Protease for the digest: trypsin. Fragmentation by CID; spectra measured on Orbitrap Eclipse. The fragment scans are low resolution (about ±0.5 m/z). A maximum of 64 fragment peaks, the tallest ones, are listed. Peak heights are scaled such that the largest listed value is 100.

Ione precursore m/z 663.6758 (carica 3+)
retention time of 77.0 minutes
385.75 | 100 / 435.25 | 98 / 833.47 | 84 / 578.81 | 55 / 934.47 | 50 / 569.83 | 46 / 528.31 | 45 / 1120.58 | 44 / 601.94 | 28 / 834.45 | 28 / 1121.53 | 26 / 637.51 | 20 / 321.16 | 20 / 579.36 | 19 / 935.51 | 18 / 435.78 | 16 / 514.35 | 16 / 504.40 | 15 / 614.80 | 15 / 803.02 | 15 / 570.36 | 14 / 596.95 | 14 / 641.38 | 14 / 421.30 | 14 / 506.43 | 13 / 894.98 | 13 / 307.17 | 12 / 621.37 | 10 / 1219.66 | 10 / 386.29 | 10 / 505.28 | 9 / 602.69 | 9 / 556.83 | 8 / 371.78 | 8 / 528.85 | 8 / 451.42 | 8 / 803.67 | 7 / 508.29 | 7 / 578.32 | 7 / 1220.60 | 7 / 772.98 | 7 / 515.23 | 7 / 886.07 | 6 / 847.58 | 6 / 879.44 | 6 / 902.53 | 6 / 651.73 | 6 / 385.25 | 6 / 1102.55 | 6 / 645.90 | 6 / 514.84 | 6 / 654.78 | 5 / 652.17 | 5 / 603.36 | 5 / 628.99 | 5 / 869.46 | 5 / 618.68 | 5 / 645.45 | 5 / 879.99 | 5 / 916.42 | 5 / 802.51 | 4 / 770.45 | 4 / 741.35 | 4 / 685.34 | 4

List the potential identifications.
[+304.2071]-AAGHEVWTPDLFEGR
Probability correct: 0.99
Next best: none found

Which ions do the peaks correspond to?
385.75 is b5^2; 435.25 is b6^2; 833.47 is y7; 578.81 is b8^2; 934.47 is y8; 569.83 is b8-18^2; 528.31 is b7^2; 1120.58 is y9; 834.45 is y7 iso1; 1121.53 is y9 iso1; 321.16 is b4^2; 935.51 is y8 iso1; 504.40 is b3; 641.38 is b4; 621.37 is y5; 1219.66 is y10; 508.29 is y4; 1220.60 is y10 iso1; 879.44 is b13^2; 1102.55 is y9-18; 603.36 is y5-18; 869.46 is b6; 770.45 is b5; 741.35 is b11^2

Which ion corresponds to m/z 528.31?
Ion: b7^2. m/z: 528.31. Corresponds to the first 7 residues (AAGHEVW), charge 2+.

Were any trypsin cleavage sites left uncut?
None present.